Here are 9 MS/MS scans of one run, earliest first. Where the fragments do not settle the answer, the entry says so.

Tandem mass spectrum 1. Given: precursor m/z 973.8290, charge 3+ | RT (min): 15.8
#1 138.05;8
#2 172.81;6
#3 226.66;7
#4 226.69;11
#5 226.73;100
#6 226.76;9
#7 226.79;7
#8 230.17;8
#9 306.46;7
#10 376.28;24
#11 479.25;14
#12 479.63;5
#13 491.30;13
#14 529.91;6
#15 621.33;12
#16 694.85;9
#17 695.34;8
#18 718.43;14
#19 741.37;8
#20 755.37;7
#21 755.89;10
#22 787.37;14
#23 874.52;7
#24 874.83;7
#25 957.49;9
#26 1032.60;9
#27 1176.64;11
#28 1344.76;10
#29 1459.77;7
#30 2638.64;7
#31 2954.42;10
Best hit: [+229.1629]-RDVAGGGDGVQM[+15.9949]ANPAGSTGGVNLDK[+229.1629] via the M+2 peak, probability 90%
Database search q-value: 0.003 | Source protein: Syntaxin-121 (SYP121, Q9ZSD4) | Location: 21-46
Fragment matches:
cleaved tag 230.17
y1 376.28
b8^2 479.25
y2 491.30
b11^2 621.33
b12^2 694.85
b12^2 isotope 695.34
y4 718.43
b14^2 787.37
y6 874.52
b8 957.49
y8 1032.60
y10 1176.64
y12 1344.76

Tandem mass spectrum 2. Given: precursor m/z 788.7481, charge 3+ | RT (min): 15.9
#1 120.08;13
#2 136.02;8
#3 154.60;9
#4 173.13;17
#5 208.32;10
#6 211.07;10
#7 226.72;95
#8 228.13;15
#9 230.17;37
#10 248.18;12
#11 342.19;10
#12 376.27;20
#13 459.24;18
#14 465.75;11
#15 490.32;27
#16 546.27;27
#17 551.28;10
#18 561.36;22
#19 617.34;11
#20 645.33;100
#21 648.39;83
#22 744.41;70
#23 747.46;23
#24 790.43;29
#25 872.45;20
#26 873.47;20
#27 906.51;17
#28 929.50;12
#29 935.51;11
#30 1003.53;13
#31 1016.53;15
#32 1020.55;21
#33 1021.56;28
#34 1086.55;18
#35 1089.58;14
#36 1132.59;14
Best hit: [+229.1629]-NDSVVQGSSLQN[+0.9840]GTVSANK[+229.1629], probability 90%
Fragment matches:
internal VQ 228.13
cleaved tag 230.17
y1 376.27
b2 459.24
y2 490.32
b3 546.27
y3 561.36
a4 617.34
b4 645.33
y4 648.39
b5 744.41
y5 747.46
b6 872.45
b6 isotope 873.47
b7 929.50
y8-NH3 1003.53
b8 1016.53
y8 1020.55
b9-NH3 1086.55

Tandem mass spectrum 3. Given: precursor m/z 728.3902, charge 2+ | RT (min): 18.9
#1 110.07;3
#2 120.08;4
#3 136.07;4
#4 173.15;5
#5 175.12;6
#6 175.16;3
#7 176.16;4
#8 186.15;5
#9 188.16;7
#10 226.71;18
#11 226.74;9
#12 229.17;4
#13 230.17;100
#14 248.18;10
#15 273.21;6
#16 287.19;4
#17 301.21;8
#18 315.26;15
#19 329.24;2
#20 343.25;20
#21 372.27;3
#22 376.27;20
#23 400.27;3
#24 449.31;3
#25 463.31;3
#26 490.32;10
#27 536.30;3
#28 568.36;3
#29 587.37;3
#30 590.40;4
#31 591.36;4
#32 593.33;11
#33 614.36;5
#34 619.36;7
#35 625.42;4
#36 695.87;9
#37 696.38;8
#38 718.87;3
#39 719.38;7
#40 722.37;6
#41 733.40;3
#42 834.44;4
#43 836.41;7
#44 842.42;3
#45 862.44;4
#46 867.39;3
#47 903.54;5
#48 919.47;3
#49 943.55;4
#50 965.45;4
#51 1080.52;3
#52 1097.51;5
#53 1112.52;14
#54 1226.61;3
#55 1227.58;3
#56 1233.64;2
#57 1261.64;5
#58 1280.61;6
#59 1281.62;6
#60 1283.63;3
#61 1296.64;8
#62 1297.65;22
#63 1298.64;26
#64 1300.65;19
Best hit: [+229.1629]-IFENEGC[+57.0215]K[+229.1629] via the M+1 peak, probability 99%
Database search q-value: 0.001
Fragment matches:
F immonium 120.08
cleaved tag 230.17
a1 315.26
b1 343.25
y1 376.27
b2 490.32
y2 536.30
a3 591.36
y3 593.33
b3 619.36
p-H2O^2 718.87
p-NH3^2 719.38
y4 722.37
b4 733.40
a5 834.44
y5 836.41
b5 862.44
b6 919.47
y6 965.45
y7 1112.52

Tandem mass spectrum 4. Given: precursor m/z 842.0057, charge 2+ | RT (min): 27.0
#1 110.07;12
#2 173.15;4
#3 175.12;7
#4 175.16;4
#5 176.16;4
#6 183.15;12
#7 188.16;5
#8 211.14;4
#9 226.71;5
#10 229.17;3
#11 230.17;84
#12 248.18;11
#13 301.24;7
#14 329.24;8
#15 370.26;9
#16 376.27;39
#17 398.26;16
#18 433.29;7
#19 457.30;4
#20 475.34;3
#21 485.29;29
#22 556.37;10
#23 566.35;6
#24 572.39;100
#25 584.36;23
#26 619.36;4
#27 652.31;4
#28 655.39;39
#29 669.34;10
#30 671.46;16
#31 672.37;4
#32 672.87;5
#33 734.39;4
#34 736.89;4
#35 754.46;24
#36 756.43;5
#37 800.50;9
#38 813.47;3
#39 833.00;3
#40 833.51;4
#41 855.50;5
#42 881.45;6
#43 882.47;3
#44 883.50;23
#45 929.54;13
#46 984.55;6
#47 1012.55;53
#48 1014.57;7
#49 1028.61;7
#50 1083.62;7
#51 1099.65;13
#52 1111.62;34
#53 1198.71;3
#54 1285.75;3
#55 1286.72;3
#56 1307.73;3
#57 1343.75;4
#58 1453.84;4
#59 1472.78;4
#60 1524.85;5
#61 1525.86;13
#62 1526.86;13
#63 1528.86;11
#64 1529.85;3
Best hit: [+229.1629]-PASVAVEEVPVK[+229.1629], probability 99%
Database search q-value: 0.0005
Fragment matches:
cleaved tag 230.17
a2 370.26
y1 376.27
b2 398.26
a3 457.30
y2 475.34
b3 485.29
a4 556.37
b4-H2O 566.35
y3 572.39
b4 584.36
b5 655.39
y4 671.46
b6 754.46
y5 800.50
p-H2O^2 833.00
p-H2O^2 isotope 833.51
a7 855.50
b7 883.50
y6 929.54
a8 984.55
b8 1012.55
y7 1028.61
a9 1083.62
y8 1099.65
b9 1111.62
y9 1198.71
y10 1285.75
b11 1307.73

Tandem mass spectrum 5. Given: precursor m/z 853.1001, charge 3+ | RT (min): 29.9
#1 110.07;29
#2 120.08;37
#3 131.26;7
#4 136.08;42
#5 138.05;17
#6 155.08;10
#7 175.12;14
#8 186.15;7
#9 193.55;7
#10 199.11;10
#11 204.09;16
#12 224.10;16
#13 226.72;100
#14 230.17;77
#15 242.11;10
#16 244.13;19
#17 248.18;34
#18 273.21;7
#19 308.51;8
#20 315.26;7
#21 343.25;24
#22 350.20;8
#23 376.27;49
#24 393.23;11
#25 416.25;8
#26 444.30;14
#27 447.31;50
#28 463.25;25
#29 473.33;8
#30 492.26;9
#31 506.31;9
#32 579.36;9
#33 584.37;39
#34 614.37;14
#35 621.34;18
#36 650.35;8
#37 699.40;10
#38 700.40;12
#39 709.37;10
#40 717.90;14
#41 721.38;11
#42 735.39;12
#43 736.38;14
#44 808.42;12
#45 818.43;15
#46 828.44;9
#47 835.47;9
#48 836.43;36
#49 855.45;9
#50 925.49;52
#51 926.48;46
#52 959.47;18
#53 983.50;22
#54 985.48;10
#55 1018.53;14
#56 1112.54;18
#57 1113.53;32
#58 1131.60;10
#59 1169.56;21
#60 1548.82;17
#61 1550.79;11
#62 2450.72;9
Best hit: [+229.1629]-YLDNTFEGPSLYPEDHAK[+229.1629] via the M+3 peak, probability 99%
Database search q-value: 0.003
Fragment matches:
H immonium 110.07
F immonium 120.08
Y immonium 136.08
internal GP 155.08
internal GPS-H2O 224.10
cleaved tag 230.17
internal GPS 242.11
y4^2 350.20
y1 376.27
b1 393.23
y2 447.31
y6^2 463.25
b2 506.31
y3 584.37
b3 621.34
y4 699.40
y4 isotope 700.40
b4 735.39
a5 808.42
b5-H2O 818.43
y5 828.44
b5 836.43
y6 925.49
y6 isotope 926.48
b6 983.50
b7 1112.54
b7 isotope 1113.53
b8 1169.56

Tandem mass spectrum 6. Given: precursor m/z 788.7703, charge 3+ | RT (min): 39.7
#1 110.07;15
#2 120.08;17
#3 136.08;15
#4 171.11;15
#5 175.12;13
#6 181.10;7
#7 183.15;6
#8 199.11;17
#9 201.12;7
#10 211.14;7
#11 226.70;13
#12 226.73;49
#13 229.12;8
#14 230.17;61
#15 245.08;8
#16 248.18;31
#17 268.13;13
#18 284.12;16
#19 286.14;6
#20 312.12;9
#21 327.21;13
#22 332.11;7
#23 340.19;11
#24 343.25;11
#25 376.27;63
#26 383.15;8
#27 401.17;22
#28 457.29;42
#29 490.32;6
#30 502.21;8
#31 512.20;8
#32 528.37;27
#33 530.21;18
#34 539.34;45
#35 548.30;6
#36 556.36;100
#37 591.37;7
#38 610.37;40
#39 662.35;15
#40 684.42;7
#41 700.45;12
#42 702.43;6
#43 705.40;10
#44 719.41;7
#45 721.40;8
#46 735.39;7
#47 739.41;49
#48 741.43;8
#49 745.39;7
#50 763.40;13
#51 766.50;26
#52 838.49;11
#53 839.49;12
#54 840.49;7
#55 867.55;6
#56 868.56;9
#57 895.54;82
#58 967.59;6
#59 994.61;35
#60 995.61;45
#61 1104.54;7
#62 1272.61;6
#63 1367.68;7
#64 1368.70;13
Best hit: [+229.1629]-LNVPLEVPTSDEVEAYK[+229.1629] via the M+3 peak, probability 99%
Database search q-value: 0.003 | Source protein: AMP deaminase (AMPD, O80452) | Location: 233-249
Fragment matches:
Y immonium 136.08
internal PT-CO 171.11
internal PT-H2O 181.10
internal PL-CO 183.15
internal PT 199.11
internal EV-CO 201.12
internal PL 211.14
internal EV 229.12
cleaved tag 230.17
internal DE 245.08
internal PTS-H2O 268.13
internal PTS 286.14
internal SDE 332.11
internal PLE 340.19
b1 343.25
y1 376.27
internal PTSD 401.17
b2 457.29
a3 528.37
internal PTSDE 530.21
y2 539.34
b3 556.36
y3 610.37
y4-H2O 721.40
y4 739.41
b5 766.50
a6 867.55
a6 isotope 868.56
b6 895.54
b7 994.61
b7 isotope 995.61
y10 1367.68
y10 isotope 1368.70

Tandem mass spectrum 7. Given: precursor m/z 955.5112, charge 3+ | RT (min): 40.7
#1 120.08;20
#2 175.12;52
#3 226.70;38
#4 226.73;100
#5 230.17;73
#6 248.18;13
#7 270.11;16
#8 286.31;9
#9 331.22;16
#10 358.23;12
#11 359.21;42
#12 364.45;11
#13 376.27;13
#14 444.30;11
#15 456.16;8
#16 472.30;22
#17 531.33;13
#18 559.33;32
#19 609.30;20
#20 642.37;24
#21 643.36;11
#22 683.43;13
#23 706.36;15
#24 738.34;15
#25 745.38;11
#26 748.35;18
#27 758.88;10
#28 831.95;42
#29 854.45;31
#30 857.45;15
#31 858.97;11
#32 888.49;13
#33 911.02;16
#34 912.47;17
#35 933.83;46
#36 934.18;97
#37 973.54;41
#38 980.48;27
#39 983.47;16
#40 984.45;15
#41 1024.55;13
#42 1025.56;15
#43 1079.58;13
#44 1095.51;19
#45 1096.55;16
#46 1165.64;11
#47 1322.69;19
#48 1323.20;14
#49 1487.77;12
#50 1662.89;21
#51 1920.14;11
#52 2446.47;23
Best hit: [+229.1629]-EISM[+15.9949]PN[+0.9840]GLLPLK[+229.1629]DIEEVGYDR via the M+1 peak, probability 80% / [+229.1629]-EISM[+15.9949]PNGLLPLK[+229.1629]DIEEVGYDR via the M+2 peak, probability 5%
The extra dalton could be deamidation or an isotope peak.
Fragment matches, taking the likeliest candidate:
y1 175.12
cleaved tag 230.17
internal PN[+0.9840]G 270.11
a1 331.22
b1 359.21
a2 444.30
b2 472.30
a3 531.33
b3 559.33
y5 609.30
b4-CH4SO 642.37
b4-CH4SO isotope 643.36
internal PLK[+229.1629]D 683.43
b4 706.36
y6 738.34
y12^2 831.95
b6-CH4SO 854.45
y13^2 888.49
p-CH4SO^3 933.83
p-CH4SO^3 isotope 934.18
y15^2 973.54
y8 980.48
b8-CH4SO 1024.55
b8-CH4SO isotope 1025.56
y17^2 1079.58
y9 1095.51
y12 1662.89

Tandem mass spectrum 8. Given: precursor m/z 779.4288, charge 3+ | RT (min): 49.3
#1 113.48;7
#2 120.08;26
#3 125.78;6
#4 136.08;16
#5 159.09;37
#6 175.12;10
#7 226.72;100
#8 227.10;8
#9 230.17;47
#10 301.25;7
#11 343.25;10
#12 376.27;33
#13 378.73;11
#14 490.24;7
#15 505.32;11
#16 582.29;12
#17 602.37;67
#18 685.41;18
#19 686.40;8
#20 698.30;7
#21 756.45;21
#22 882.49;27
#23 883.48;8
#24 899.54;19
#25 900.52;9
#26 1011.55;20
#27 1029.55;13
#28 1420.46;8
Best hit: [+229.1629]-IVGADAWSLMYPSIPEK[+229.1629] via the M+1 peak, probability 99%
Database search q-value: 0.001
Fragment matches:
Y immonium 136.08
W immonium 159.09
internal PE 227.10
cleaved tag 230.17
b1 343.25
y1 376.27
y2 505.32
y3 602.37
b5 685.41
b6 756.45
y6 899.54
b8-H2O 1011.55
b8 1029.55

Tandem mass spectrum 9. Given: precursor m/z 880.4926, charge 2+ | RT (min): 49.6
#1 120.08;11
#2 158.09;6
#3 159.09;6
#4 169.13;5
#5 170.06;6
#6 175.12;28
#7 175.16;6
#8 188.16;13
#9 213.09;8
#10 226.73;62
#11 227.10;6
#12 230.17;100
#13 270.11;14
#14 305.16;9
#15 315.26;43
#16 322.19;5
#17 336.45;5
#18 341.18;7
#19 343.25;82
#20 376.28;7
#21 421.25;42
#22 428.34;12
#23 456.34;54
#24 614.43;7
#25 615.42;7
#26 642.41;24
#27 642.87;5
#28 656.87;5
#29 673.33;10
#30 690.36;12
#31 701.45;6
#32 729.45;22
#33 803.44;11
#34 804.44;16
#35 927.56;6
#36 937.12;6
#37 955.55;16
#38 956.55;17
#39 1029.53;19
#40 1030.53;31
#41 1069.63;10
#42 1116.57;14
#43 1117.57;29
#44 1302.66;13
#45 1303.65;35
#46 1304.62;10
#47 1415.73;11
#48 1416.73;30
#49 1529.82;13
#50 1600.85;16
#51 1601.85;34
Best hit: [+229.1629]-LLWSPEIGPDVFR via the M+2 peak, probability 99%
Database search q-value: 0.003
Fragment matches:
F immonium 120.08
y1-NH3 158.09
W immonium 159.09
y1 175.12
internal PD 213.09
internal PE 227.10
cleaved tag 230.17
internal GPD 270.11
y2-NH3 305.16
a1 315.26
y2 322.19
b1 343.25
y3 421.25
a2 428.34
b2 456.34
a3 614.43
b3 642.41
y6-NH3 673.33
y6 690.36
a4 701.45
b4 729.45
y7 803.44
y7 isotope 804.44
a6 927.56
b6 955.55
b6 isotope 956.55
y9 1029.53
y9 isotope 1030.53
y10 1116.57
y10 isotope 1117.57
y11 1302.66
y11 isotope 1303.65
y12 1415.73
y12 isotope 1416.73

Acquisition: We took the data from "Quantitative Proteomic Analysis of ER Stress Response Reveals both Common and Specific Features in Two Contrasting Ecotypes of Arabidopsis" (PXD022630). The sample analysed here came from Arabidopsis thaliana. Whole 9-day-old seedlings treated 12 h with 5 µg/mL tunicamycin or untreated; urea lysis, TCA precipitation, trypsin digestion, TMT labelling, high-pH reverse-phase fractionation, nanoLC-MS/MS on Q Exactive Plus. The digestion used trypsin. Fragmentation was carried out by HCD.